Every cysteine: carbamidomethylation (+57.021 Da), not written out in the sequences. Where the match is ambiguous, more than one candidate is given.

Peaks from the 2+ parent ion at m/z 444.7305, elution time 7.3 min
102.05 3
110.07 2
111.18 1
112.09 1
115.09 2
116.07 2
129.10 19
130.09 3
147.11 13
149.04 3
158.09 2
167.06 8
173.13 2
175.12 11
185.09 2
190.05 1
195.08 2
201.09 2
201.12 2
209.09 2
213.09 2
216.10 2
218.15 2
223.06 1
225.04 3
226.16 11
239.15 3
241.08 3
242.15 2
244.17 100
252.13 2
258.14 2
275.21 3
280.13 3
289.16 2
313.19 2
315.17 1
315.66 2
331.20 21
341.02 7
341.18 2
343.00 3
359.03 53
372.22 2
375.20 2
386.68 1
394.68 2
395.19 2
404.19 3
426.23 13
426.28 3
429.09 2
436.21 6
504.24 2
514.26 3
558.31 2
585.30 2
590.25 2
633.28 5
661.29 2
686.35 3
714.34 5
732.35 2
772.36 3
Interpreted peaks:
- 175.12: y1 +R
- 375.20: y3 +AE
- 504.24: y4 +E
- 633.28: y5 +E
- 395.19: y6++ +R
- 514.26: b4
- 585.30: b5 +A
- 714.34: b6 +E
- 158.09: y1-NH3
- 772.36: y6-NH3
- 386.68: y6-NH3++
- 239.15: b2-NH3
- 102.05: Imm-E
- 112.09: Imm-R-NH3
Sequences that fit: {"VREEAER": "highly likely, 90%"}
Mods: none | Explained intensity: 12% | Bond coverage: 6 of 6 | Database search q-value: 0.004 | Protein's organism: Homo sapiens

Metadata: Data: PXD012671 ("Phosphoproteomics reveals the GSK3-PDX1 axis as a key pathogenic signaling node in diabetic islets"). The study's record names Homo sapiens and Mus musculus. SDC lysis, single-step reduction/alkylation, tryptic digestion (iST); phosphopeptides enriched with TiO2 (EasyPhos); single-run LC-MS/MS without prefractionation on Q Exactive. The sample: material: pancreatic islets. The proteins underwent trypsin digestion. Precursors were fragmented using HCD; instrument: Q Exactive.